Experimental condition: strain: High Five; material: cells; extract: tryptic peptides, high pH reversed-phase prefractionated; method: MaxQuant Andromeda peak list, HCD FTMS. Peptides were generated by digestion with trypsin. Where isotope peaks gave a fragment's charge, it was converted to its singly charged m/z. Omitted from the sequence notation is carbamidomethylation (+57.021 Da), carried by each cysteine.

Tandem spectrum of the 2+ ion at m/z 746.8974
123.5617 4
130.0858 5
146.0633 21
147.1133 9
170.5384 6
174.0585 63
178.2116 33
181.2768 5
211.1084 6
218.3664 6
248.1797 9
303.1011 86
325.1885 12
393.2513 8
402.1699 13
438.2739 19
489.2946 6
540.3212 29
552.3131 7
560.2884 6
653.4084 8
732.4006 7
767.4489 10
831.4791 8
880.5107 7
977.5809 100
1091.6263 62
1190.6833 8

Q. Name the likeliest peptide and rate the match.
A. [Acetyl]-MEVNPLNIFFVK - 99%

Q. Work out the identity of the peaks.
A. y1+ (147.1133), y3+ (393.2513), y4+ (540.3212), y5+ (653.4084), y6+ (767.4489), y8+ (977.5809), y8++ (489.2946), y9+ (1091.6263), y10+ (1190.6833), b1+ (174.0585), b2+ (303.1011), b3+ (402.1699), y1-NH3+ (130.0858), a1+ (146.0633), int. NPL (325.1885), int. PLNI (438.2739)

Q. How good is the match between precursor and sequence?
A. With a calculated m/z of 746.8971, the error comes to +0.5 ppm.

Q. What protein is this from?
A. GATOR complex protein NPRL3 (LOC118267559, A0A9R0D276, Spodoptera frugiperda), residues 1 to 12; the same sequence is also encoded elsewhere (other genes: 2).